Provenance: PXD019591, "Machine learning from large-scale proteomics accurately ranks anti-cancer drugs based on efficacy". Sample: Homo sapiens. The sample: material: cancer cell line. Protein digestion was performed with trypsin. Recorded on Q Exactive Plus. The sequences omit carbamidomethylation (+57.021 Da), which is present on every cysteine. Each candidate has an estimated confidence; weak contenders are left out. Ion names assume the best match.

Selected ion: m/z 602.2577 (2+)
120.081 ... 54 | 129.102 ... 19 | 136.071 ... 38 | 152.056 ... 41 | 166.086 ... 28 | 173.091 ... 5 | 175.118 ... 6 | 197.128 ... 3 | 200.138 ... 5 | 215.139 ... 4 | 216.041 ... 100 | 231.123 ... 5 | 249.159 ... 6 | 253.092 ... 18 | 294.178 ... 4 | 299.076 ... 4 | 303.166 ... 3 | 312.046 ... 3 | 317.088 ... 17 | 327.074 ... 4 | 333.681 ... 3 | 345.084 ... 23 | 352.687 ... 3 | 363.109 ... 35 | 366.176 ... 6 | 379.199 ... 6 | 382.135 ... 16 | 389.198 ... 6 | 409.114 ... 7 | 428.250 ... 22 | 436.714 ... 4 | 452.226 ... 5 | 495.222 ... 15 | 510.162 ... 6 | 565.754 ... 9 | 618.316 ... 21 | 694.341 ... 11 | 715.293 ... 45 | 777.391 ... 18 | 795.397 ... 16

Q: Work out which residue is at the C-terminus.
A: Phenylalanine, F.

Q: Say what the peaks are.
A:
166.086 y1 +F
409.114 y2 +Y[+79.9663]
510.162 y3 +T
200.138 b2 +AK
452.226 b4 +HD
694.341 b6 +EL
795.397 b7 +T
777.391 b7-H2O
389.198 b7-H2O++
382.135 internal-HDE
495.222 internal-HDEL
120.081 imm(F)
216.041 imm(Y(ph))

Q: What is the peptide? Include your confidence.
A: AKHDELTY[+79.9663]F
Probability correct: 0.98
Also possible: -

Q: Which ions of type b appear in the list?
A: b2, b4, b6 and b7.